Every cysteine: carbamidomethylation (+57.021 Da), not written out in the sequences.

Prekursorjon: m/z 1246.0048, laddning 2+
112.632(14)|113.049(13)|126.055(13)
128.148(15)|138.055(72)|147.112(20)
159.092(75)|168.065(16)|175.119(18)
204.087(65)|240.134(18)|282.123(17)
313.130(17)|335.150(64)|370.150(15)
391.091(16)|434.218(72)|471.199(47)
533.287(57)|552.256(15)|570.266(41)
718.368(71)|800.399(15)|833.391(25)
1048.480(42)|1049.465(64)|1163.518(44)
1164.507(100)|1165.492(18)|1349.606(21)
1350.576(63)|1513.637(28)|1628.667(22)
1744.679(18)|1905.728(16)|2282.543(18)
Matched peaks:
ion	m/z
y1 +R	175.12
y2 +C	335.15
y3 +V	434.22
y4 +V	533.29
y6 +AN	718.37
y7 +D	833.39
y9 +TN(+0.98)	1049.47
y10 +D	1164.51
y11 +W	1350.58
y12 +Y	1513.64
y13 +D	1628.67
b3-18	313.13
b4-18	370.15
b5-18	471.20
b6-18	570.27
internal CDD	391.09
immonium W	159.09
Proposed sequence: GSWGTVCDDYWDTN(+0.98)DANVVCR (prob. 90%)
Elemental formula: C104H147N29O39S2 | Mass error: +3.9 ppm | Bond coverage: 11 of 20 | From protein: Scavenger receptor cysteine-rich domain-containing protein DMBT1 (DMBT1, Q9UGM3)

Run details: Species sampled: Homo sapiens. Experimental condition: material: sputum. Peptides were produced with trypsin as the protease. Acquisition instrument: Q Exactive HF.